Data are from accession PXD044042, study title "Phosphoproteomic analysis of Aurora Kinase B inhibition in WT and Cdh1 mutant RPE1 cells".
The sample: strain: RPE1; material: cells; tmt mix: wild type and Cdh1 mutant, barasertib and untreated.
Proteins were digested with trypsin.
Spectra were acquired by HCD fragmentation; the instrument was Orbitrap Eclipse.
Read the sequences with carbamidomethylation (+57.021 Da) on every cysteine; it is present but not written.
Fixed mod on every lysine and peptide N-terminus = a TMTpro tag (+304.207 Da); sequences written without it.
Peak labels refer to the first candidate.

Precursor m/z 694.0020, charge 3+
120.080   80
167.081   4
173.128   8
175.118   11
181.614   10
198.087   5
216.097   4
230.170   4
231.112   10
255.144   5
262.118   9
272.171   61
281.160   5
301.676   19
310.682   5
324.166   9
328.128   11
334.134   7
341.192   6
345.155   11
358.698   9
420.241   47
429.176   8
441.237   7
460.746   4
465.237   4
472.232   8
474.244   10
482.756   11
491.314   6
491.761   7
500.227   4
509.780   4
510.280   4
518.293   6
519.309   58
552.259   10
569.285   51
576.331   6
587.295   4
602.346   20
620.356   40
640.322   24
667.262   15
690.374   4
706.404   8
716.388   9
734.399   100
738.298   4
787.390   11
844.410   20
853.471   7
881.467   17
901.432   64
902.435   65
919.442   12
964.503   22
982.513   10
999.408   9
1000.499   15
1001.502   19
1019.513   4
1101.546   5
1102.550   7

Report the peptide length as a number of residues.
Peptide length = 16 residues.

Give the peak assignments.
* 175.118 = y1 +R
* 272.171 = y2 +P
* 667.262 = y5 +PMS(ph)
* 334.134 = y5^2
* 738.298 = y6 +A
* 999.408 = y9 +GGF
* 420.241 = b1 +D
* 519.309 = b2 +V
* 620.356 = b3 +T
* 734.399 = b4 +N
* 881.467 = b5 +F
* 982.513 = b6 +T
* 255.144 = y2-NH3
* 341.192 = y3-H3PO4
* 472.232 = y4-H3PO4
* 569.285 = y5-H3PO4
* 640.322 = y6-H3PO4
* 787.390 = y7-H3PO4
* 844.410 = y8-H3PO4
* 901.432 = y9-H3PO4
* 1000.499 = y10-H3PO4
* 1101.546 = y11-H3PO4
* 602.346 = b3-H2O
* 716.388 = b4-H2O
* 964.503 = b6-H2O
* 491.314 = a2
* 706.404 = a4
* 853.471 = a5
* 198.087 = internal-TN-H2O
* 216.097 = internal-TN
* 262.118 = internal-NF
* 120.080 = immonium F
* 902.435 = y9-H3PO4 iso1
* 1001.502 = y10-H3PO4 iso1

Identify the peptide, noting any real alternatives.
DVTNFTVGGFAPMS(ph)PR (99%)

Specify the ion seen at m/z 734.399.
Identity of m/z 734.399: b4 - the first 4 residues (DVTN), charge 1+.

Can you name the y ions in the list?
y1, y2, y5, y6 and y9.